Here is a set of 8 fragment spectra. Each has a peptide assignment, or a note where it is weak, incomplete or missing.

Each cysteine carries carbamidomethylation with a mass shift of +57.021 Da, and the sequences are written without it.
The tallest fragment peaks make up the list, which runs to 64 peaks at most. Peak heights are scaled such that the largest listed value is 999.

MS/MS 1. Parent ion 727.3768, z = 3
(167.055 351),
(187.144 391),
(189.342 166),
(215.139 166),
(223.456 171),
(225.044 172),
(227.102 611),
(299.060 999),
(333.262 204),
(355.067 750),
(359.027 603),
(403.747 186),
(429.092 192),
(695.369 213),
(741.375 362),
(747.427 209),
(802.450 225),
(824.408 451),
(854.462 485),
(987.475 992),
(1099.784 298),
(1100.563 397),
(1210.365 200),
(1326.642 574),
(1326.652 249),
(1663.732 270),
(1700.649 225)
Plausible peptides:
1) DKEVTPAIPEIYEVNSTFK 90%
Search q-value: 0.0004
Labelled peaks:
987.48 y8
227.10 b2-NH3
854.46 b8
824.41 y7
1100.56 y9
741.38 b7
1326.65 y11
695.37 y6

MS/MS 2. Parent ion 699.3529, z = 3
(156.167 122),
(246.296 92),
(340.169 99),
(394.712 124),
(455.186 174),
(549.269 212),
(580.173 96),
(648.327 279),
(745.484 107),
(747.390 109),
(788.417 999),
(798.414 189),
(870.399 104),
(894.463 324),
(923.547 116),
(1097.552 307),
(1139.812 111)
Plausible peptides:
1) WTYIAPNQDIFVVESGTR 60%
Labelled peaks:
894.46 y8
648.33 y6
549.27 y5
455.19 int PNQD
747.39 y7

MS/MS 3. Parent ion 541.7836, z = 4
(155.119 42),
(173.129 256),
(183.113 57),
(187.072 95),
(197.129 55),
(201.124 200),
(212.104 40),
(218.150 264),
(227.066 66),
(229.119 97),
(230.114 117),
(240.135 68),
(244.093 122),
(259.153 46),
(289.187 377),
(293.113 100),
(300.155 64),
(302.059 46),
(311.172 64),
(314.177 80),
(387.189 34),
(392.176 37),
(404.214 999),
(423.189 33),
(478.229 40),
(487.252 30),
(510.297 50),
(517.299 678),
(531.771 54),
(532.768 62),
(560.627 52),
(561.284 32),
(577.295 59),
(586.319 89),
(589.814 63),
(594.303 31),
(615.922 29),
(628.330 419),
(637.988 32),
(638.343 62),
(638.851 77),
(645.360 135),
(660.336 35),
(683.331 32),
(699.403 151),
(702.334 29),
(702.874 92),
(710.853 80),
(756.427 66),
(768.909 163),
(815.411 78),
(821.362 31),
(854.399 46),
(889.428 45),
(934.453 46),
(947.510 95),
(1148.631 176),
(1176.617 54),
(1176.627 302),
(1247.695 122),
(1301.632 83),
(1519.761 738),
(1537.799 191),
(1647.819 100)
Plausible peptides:
1) VTQKELGKYEVEDQIDAAK 99%
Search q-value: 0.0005
Labelled peaks:
404.21 y4
1519.76 b13
517.30 y5
628.33 y6-NH3
289.19 y3
1176.63 b10
218.15 y2
173.13 a2
201.12 b2
1148.63 a10
699.40 b6
645.36 y6
244.09 int DQ
230.11 int TQ
1647.82 b14
293.11 int YE
229.12 int EV
187.07 int DA
702.87 b12 2+
586.32 b5
314.18 y6-H2O 2+
815.41 b14-H2O 2+
638.85 b11 2+ iso1
756.43 b7
311.17 b3-H2O
300.16 int ELG
638.34 b11 2+
183.11 b2-H2O
259.15 y5 2+
889.43 y8
212.10 int TQ-H2O
478.23 int GKYE
387.19 y4-NH3
487.25 int TQKE

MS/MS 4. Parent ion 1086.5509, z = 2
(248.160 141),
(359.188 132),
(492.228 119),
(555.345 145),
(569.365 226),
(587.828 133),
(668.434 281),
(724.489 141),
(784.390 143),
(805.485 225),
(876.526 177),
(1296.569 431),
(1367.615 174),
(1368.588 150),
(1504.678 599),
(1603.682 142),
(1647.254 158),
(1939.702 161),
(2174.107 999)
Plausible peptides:
1) KDVLIVHAAGNDGYNIDETK 90%
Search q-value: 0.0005
Labelled peaks:
1504.68 y14
1296.57 y12
668.43 b6
569.37 b5
805.49 b7
876.53 b8
1367.62 y13
784.39 b15 2+
248.16 y2
359.19 y3-H2O
492.23 y4

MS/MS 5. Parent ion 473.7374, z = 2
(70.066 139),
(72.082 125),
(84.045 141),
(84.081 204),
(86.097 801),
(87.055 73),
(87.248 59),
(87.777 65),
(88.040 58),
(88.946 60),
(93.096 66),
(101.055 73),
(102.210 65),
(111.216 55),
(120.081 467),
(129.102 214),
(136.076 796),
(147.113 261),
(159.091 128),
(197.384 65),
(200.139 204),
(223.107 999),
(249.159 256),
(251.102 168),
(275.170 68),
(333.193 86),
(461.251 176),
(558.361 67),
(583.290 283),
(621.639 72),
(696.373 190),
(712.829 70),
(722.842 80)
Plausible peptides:
1) SYLSYWK 95%
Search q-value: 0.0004
Labelled peaks:
223.11 a2
86.10 imm(L/I)
136.08 imm(Y)
583.29 y4
147.11 y1
129.10 y1-H2O
84.08 imm(K-NH3)
696.37 y5
251.10 b2
159.09 imm(W)
333.19 y2

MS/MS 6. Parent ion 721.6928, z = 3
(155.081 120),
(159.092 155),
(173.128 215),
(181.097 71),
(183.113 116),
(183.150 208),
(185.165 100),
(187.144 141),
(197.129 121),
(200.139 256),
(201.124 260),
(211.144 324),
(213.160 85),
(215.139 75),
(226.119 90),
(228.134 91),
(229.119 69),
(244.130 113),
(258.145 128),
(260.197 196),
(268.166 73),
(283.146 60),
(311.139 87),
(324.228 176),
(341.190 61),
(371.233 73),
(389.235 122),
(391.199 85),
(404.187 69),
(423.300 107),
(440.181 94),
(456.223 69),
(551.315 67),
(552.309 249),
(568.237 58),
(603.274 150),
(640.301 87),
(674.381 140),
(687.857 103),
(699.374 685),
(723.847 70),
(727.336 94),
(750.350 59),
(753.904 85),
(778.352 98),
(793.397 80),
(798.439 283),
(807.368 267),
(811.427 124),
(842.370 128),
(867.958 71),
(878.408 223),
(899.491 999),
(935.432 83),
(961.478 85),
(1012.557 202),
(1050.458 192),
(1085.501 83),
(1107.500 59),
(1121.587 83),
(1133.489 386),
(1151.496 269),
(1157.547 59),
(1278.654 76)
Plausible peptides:
1) KDFPDFGAGDTITVFYEIK 99%
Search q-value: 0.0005
Labelled peaks:
899.49 y7
699.37 y5
1133.49 b11-H2O
798.44 y6
1151.50 b11
807.37 b7
201.12 int TV
552.31 y4
878.41 b8
173.13 int TV-CO
1012.56 y8
260.20 y2
1050.46 b10
603.27 b5
187.14 int TI-CO
389.24 y3
197.13 int TI-H2O
183.11 int TV-H2O
244.13 b2
440.18 int FYE
226.12 b2-H2O
311.14 int FY
391.20 b3
935.43 b9
215.14 int TI
371.23 y3-H2O
723.85 b14-H2O 2+
404.19 b7 2+
341.19 y5-H2O 2+
283.15 int FY-CO
750.35 b6

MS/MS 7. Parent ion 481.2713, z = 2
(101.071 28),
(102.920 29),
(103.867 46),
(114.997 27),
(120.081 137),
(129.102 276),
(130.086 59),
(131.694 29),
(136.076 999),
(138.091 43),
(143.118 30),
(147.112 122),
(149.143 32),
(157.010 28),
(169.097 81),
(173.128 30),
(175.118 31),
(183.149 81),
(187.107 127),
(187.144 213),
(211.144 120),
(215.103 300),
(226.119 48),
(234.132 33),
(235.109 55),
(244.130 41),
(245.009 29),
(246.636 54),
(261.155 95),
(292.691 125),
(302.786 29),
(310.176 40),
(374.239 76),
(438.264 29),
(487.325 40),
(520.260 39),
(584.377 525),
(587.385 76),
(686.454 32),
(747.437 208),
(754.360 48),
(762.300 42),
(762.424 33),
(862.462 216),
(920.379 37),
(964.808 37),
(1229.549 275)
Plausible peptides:
1) VDYPIINK 99%
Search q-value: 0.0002
Labelled peaks:
136.08 imm(Y)
584.38 y5
215.10 b2
129.10 y1-H2O
862.46 y7
747.44 y6
187.11 a2
292.69 y5 2+
147.11 y1
211.14 int PI
261.16 y2
183.15 int PI-CO
374.24 y3
130.09 y1-NH3
244.13 y2-NH3
487.33 y4

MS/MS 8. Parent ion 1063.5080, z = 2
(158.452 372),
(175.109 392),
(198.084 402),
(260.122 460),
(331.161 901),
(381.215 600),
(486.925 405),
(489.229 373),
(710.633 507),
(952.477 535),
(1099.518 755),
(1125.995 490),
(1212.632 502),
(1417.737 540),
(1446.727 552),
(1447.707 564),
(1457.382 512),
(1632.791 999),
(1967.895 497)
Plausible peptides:
1) TTGAYGESFLFDNQTLYAK 90%
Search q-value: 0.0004
Labelled peaks:
1632.79 y14
331.16 b4
381.22 y3
1446.73 y12
952.48 y8
1212.63 y10
260.12 b3
175.11 a2

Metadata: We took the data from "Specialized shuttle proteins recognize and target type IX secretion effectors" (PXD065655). The sample material stems from Flavobacterium johnsoniae. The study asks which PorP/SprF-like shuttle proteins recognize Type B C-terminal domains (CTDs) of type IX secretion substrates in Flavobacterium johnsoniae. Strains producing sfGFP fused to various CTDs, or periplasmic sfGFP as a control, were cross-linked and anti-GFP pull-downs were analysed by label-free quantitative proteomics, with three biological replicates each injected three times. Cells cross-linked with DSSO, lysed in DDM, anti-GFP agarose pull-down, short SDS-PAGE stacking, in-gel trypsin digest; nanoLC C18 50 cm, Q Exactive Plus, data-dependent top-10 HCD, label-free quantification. Proteins were subjected to digestion with trypsin. MS/MS acquired on Q Exactive Plus. Fragment peaks have been charge-reduced to 1+ wherever their charge could be determined.